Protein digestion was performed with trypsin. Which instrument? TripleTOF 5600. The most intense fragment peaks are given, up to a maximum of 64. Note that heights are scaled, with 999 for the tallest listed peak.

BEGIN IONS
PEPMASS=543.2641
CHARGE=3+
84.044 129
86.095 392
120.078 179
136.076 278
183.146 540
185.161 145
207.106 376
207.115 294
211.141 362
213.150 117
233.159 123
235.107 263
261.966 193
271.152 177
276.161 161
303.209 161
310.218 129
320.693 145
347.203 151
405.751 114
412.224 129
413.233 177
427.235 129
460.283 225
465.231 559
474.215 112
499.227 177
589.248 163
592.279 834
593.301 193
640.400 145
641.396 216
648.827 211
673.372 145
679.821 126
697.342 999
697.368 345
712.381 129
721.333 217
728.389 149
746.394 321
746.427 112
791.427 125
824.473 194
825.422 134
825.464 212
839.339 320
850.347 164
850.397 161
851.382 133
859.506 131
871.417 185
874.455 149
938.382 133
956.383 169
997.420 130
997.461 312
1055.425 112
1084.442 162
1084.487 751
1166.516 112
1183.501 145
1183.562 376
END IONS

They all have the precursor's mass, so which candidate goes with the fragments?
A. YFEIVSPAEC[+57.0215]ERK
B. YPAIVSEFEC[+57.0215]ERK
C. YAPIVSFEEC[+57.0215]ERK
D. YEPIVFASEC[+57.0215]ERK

YAPIVSFEEC[+57.0215]ERK, option C.

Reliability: 99%
Peaks accounted for: {"imm. E-H2O": 84.04, "imm. L/I": 86.10, "imm. F": 120.08, "imm. Y": 136.08, "a2": 207.12, "b2": 235.11, "y2": 303.21, "b4-H2O": 427.24, "y11+++": 465.23, "y7++": 499.23, "y4": 592.28, "y10++": 648.83, "y11++": 697.34, "y5": 721.33, "y7": 997.46, "y8": 1084.49, "y9-NH3": 1166.52, "y9": 1183.56}